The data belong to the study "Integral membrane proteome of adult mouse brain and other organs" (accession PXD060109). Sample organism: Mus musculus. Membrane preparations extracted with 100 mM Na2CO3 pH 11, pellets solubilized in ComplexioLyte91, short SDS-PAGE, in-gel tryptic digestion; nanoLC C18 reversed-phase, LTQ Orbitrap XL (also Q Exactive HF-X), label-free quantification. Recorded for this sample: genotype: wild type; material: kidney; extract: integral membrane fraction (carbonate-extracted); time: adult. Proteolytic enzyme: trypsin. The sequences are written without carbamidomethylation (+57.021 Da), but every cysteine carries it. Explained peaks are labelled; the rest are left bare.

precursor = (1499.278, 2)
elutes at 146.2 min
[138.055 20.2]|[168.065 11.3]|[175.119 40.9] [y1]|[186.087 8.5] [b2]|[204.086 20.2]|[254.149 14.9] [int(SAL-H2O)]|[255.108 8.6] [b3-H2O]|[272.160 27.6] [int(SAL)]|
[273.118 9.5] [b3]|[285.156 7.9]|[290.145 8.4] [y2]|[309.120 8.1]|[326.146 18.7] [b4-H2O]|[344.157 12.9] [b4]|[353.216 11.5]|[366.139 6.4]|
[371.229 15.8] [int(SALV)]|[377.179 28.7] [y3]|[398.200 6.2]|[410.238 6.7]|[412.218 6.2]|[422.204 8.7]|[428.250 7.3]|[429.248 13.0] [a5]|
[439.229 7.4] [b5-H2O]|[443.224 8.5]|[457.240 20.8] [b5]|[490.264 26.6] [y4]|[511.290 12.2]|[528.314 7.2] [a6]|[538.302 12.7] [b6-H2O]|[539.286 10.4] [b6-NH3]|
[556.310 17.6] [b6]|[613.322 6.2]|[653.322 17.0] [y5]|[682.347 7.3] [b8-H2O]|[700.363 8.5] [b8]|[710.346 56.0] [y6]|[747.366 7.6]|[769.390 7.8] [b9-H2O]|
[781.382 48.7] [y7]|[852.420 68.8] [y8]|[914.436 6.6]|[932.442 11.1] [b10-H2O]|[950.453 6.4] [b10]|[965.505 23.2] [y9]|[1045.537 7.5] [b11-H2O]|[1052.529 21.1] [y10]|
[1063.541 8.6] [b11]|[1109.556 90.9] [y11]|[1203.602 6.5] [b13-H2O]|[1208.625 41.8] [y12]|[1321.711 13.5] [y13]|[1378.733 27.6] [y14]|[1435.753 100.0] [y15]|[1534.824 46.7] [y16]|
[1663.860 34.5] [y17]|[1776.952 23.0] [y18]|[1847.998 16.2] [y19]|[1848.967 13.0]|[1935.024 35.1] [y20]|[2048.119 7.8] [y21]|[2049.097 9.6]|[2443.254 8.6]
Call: GQSALVGSSYISALEVGGLVGSIAAGYLSDR (very high, 99%)
Modified residues: none
Molecular formula: C131H213N35O45
Theoretical neutral mass: 2996.5455 Da
Explained intensity: 84%
Neutral mass: 2996.541 Da